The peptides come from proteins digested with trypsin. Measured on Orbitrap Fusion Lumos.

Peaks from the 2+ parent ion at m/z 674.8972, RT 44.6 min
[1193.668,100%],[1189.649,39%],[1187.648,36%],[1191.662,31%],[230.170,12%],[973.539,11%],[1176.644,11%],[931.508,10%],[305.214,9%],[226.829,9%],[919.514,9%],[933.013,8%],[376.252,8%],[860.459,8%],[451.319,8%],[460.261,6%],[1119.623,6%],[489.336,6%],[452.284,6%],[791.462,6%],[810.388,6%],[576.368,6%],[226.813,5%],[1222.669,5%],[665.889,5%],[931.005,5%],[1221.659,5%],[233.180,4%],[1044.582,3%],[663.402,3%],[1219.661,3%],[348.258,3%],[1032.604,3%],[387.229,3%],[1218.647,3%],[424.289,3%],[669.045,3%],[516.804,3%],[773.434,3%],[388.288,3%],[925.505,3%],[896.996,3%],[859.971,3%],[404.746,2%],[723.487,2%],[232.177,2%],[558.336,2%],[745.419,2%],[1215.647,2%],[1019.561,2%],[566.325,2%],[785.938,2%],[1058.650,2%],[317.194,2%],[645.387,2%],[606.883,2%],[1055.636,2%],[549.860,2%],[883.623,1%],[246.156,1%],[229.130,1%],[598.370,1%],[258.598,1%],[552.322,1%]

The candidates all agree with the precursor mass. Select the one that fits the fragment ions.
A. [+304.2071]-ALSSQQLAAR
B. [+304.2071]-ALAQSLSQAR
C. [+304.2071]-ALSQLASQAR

Which one? A, [+304.2071]-ALSSQQLAAR.

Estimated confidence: 0.99
Explained peaks: y2 at 246.156, y3 at 317.194, y5 at 558.336, y7 at 773.434, y8 at 860.459, y9 at 973.539, b1 at 376.252, b2 at 489.336, b3 at 576.368, b4 at 663.402, b5 at 791.462, b6 at 919.514, b7 at 1032.604, y2-NH3 at 229.130, b4-H2O at 645.387, a1 at 348.258, p-H2O²⁺ at 665.889, intact tag at 305.214